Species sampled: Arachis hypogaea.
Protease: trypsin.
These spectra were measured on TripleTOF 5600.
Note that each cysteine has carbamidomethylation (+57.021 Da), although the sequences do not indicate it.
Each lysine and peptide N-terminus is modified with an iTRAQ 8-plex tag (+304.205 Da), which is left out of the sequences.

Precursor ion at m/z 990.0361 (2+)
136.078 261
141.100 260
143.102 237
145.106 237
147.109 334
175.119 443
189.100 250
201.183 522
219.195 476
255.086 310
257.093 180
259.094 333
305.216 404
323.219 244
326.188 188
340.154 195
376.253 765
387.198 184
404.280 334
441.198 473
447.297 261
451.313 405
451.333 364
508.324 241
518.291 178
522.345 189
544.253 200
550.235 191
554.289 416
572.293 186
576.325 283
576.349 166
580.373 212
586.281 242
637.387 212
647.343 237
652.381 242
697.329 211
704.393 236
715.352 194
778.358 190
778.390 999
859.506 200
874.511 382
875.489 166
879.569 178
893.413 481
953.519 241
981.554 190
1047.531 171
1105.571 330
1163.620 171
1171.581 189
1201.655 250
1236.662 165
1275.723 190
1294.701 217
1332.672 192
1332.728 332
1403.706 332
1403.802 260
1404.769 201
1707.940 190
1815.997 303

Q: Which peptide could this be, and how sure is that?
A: AAEAGGLLVDAMINSSR
Match probability: 99%

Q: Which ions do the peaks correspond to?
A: {"y1": 175.119, "y7": 778.390, "y8": 893.413, "y10": 1105.571, "y13": 1332.672, "y14": 1403.706, "b1": 376.253, "b3": 576.325, "b5": 704.393, "b7": 874.511, "b10": 1201.655}